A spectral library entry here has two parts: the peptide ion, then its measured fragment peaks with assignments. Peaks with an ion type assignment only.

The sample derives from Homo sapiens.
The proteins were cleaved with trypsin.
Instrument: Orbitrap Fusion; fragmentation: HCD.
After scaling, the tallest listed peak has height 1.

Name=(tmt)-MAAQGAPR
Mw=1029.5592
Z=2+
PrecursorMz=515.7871
m/e,I,assignment
255.145,1.00,y2-NH3+
759.403,0.94,b6+
688.365,0.74,b5+
230.170,0.62,tag ion
670.364,0.55,y7+
175.119,0.36,y1+
731.408,0.30,a6+
361.211,0.26,b1+
503.286,0.24,b3+
432.248,0.23,b2+
631.344,0.21,b4+
599.327,0.19,y6+
333.215,0.17,a1+
272.172,0.16,y2+
400.230,0.12,y4+
158.092,0.10,y1-NH3+
112.087,0.09,imm R-NH3
506.777,0.09,precursor-H2O++
528.290,0.09,y5+
Confidence in the match: near certain

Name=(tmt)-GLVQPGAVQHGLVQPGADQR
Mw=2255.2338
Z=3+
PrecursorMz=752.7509
m/e,I,assignment
627.403,1.00,b4+
1040.549,0.95,y10+
303.177,0.94,y2+
643.316,0.71,y6+
852.515,0.57,b7+
637.365,0.51,b11++
1177.608,0.49,y11+
1079.642,0.48,b9+
951.583,0.44,b8+
870.444,0.43,y8+
110.071,0.38,imm H
693.907,0.34,b12++
499.344,0.31,b3+
771.375,0.30,y7+
807.471,0.24,b14++
743.442,0.23,b13++
983.528,0.22,y9+
589.308,0.20,y11++
781.478,0.17,b6+
175.119,0.15,y1+
608.855,0.15,b10++
226.119,0.15,int. QP
400.275,0.13,b2+
747.080,0.13,precursor-NH3+++
1305.667,0.12,y12+
230.170,0.11,tag ion
824.521,0.11,a7+
977.540,0.10,b18++
1288.640,0.09,y12-NH3+
101.071,0.09,imm Q
195.088,0.08,int. HG
626.290,0.08,y6-NH3+
453.244,0.08,int. PGAVQ
155.081,0.08,int. PG
599.406,0.07,a4+
815.425,0.07,y16++
286.150,0.06,y2-NH3+
923.586,0.05,a8+
325.187,0.05,int. VQP
341.146,0.05,int. PGAD
1629.853,0.05,y16+
407.240,0.04,int. HGLV
628.853,0.04,b11-NH3++
546.264,0.04,y5+
Confidence in the match: near certain

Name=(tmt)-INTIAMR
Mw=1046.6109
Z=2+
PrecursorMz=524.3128
m/e,I,assignment
230.170,1.00,tag ion
175.119,0.85,y1+
742.468,0.74,b5+
558.345,0.50,b3+
515.307,0.46,precursor-H2O++
671.428,0.46,b4+
705.371,0.38,y6+
873.512,0.27,b6+
343.254,0.25,b1+
315.259,0.20,a1+
158.092,0.20,y1-NH3+
289.133,0.19,y2-NH3+
457.296,0.15,b2+
687.359,0.14,y6-H2O+
360.169,0.14,y3-NH3+
104.053,0.12,imm M
377.196,0.10,y3+
112.087,0.10,imm R-NH3
Confidence in the match: near certain

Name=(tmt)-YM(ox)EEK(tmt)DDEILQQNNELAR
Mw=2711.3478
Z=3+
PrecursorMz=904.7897
m/e,I,assignment
883.458,1.00,precursor-CH4SO+++
230.170,0.15,tag ion
365.238,0.11,a1+
1327.697,0.08,y11+
693.335,0.08,b7++
972.484,0.07,y8+
899.116,0.06,precursor-NH3+++
1085.572,0.06,y9+
175.119,0.05,y1+
1442.725,0.05,y12+
757.861,0.05,b8++
870.941,0.04,b10++
393.233,0.04,b1+
814.399,0.03,b9++
844.428,0.03,y7+
635.824,0.03,b6++
898.786,0.03,precursor-H2O+++
958.009,0.03,y14++
934.972,0.02,b11++
1078.048,0.02,y16-H2O++
359.240,0.02,y3+
1269.623,0.02,b17++
Confidence in the match: near certain

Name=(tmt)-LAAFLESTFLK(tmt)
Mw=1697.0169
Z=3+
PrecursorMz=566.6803
m/e,I,assignment
632.397,1.00,b4+
489.360,0.80,y2+
376.275,0.67,y1+
745.482,0.53,b5+
636.429,0.42,y3+
120.081,0.36,imm F
485.328,0.32,b3+
874.524,0.29,b6+
1044.593,0.18,b8-H2O+
824.510,0.15,y5+
737.477,0.13,y4+
943.545,0.13,b7-H2O+
102.055,0.12,imm E
230.170,0.10,tag ion
961.555,0.06,b7+
243.134,0.06,int. LE
604.401,0.05,a4+
414.291,0.05,b2+
221.128,0.05,int. TF-CO
953.549,0.05,y6+
343.254,0.05,b1+
233.165,0.05,int. FL-CO
171.076,0.03,int. ST-H2O
717.483,0.03,a5+
261.159,0.03,int. FL
143.081,0.02,int. AA
249.123,0.02,int. TF
1062.602,0.02,b8+
161.092,0.02,int. ST-CO
846.528,0.02,a6+
318.717,0.02,y3++
1191.655,0.02,b9-H2O+
935.539,0.02,y6-H2O+
315.259,0.02,a1+
189.087,0.01,int. ST
Confidence in the match: near certain